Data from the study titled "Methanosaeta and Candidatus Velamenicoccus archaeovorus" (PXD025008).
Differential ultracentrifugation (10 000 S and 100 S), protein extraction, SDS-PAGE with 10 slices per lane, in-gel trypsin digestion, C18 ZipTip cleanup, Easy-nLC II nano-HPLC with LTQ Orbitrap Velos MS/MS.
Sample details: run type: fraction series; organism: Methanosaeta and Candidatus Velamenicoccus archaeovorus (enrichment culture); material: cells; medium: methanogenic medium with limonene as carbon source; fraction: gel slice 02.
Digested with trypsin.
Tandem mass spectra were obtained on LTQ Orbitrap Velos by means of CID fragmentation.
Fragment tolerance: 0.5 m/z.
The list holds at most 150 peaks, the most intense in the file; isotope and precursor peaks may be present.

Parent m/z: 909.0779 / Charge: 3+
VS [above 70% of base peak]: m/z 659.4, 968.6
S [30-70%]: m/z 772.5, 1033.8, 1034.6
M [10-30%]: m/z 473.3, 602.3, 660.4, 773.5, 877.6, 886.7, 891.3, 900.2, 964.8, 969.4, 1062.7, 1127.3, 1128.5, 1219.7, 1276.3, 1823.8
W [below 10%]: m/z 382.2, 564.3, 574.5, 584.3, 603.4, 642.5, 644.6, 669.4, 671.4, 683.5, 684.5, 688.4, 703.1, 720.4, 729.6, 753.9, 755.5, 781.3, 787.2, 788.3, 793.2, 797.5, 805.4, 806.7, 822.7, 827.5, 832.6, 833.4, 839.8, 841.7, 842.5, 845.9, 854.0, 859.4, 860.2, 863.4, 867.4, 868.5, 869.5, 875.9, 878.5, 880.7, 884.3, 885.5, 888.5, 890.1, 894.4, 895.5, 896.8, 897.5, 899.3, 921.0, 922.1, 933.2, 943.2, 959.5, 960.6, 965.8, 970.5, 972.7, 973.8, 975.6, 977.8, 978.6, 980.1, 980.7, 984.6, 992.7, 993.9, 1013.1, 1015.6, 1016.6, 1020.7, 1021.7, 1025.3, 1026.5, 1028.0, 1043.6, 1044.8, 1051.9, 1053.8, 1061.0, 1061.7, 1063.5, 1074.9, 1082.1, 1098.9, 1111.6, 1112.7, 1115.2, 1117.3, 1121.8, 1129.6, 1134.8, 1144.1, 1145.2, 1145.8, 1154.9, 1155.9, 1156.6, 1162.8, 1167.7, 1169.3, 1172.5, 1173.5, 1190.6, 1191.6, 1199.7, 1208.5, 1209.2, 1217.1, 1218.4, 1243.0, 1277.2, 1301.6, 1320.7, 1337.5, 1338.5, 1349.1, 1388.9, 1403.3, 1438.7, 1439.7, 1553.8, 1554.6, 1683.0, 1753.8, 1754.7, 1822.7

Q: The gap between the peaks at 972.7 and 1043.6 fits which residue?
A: Gap 70.9: alanine (A), residue mass 71.0.

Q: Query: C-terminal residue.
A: R, that is, arginine.

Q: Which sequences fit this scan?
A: YFAGYNDETEFTDEASIIGEGQLR
Chance of being right: 0.99
Other contenders: none

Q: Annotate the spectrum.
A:
b3 382.2
y4 473.3
b5 or y5 602.3
y6 659.4
y6 isotope 660.4
y7 772.5
y7 isotope 773.5
b14^2+ 841.7
b15^2+ 877.6
b17-H2O^2+ 968.6
y9 972.7
y9 isotope 973.8
b17^2+ 977.8
b18^2+ 1033.8
y10 1043.6
y19^2+ or b19^2+ 1062.7
b20^2+ 1127.3
b21^2+ 1155.9
b10-NH3 1173.5
b10 1190.6
b10 isotope 1191.6
b22^2+ 1219.7
b23^2+ 1276.3
b11 1337.5
b15 1753.8
b15 isotope 1754.7
b16-H2O 1822.7

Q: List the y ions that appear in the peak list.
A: y4, y6, y7, y9 and y10.

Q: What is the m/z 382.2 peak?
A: For m/z 382.2, the assignment is b3: the first 3 residues (YFA), charge 1+.

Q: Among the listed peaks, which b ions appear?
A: b3, b10, b11, b14, b15, b17, b18, b20, b21, b22 and b23.